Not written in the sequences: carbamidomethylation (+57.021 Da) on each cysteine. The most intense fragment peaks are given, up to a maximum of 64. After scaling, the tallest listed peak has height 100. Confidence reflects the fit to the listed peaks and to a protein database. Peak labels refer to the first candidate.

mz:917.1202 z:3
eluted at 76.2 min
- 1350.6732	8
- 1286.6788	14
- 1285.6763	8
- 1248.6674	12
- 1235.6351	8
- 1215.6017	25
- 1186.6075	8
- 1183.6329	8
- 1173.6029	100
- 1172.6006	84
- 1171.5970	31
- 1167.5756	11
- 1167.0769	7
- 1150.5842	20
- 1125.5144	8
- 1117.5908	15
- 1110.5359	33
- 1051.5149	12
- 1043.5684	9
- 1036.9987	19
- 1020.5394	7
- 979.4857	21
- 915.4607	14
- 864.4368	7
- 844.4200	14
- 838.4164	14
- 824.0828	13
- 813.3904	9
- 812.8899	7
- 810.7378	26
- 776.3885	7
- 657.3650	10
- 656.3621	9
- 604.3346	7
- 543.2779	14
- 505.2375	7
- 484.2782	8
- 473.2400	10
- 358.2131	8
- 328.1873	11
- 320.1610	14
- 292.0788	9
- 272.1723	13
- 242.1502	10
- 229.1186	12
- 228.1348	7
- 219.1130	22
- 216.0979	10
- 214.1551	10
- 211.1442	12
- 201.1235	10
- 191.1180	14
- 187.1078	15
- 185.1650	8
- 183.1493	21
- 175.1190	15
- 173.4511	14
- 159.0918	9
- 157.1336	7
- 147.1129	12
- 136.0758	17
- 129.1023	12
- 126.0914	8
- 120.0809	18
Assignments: {"F immonium": 120.0809, "W immonium": 159.0918, "y1": 175.1190, "a2": 191.1180, "int GAS": 216.0979, "b2": 219.1130, "int AGL": 242.1502, "y2": 272.1723, "b3": 320.1610, "int PIF": 358.2131, "int PIFD": 473.2400, "y22+++": 810.7378, "y23+++": 844.4200, "y16++": 915.4607, "y18++": 979.4857, "y19++": 1036.9987, "y9": 1043.5684, "y20++": 1110.5359, "y21++": 1167.0769, "y21++ 13C": 1167.5756, "y10": 1172.6006, "y10 13C": 1173.6029, "y22++": 1215.6017}
Ranked matches:
1) FATPIFDGASLDDLNEWTDKAGLPR | 45%
2) FATPIFDGASLDDLNEWTDKAGIPR | 45%
Leucine and isoleucine cannot be told apart here.

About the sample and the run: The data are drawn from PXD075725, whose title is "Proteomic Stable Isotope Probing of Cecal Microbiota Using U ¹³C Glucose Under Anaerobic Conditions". Sample details: organism: mouse cecal microbiota; treatment: 100% U-13C glucose labelling; medium: deoxygenated M9 medium with 0.3 g/L sodium thioglycolate; setting: anaerobic incubation. Digestion of the proteins employed trypsin. Which instrument and fragmentation? Orbitrap Fusion Lumos and HCD.